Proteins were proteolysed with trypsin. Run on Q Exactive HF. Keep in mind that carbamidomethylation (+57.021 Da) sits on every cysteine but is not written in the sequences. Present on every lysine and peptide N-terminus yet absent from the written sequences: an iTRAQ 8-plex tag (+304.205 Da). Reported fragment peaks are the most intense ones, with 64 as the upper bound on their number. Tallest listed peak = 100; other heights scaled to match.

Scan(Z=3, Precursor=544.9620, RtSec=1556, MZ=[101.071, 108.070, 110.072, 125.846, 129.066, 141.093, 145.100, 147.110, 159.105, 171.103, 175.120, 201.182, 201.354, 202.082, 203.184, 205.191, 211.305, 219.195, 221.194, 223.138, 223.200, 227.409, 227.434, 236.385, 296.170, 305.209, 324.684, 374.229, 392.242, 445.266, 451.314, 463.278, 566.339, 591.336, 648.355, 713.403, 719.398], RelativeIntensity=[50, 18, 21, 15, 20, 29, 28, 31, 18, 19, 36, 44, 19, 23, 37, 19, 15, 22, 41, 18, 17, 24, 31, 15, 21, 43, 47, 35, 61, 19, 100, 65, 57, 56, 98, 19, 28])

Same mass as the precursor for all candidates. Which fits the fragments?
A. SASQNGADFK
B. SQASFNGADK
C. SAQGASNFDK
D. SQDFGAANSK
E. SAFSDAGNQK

Pick C, SAQGASNFDK. Matches among the b and y ions: 4 for A, 4 for B, 8 for C, 2 for D and 3 for E.

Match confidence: 0.99
Annotated peaks: 451.314 [y1]; 648.355 [b4]; 463.278 [b2]; 392.242 [b1]; 566.339 [y2]; 591.336 [b3]; 101.071 [imm. Q]; 305.209 [tag ion]; 719.398 [b5]; 713.403 [y3]; 445.266 [b2-H2O]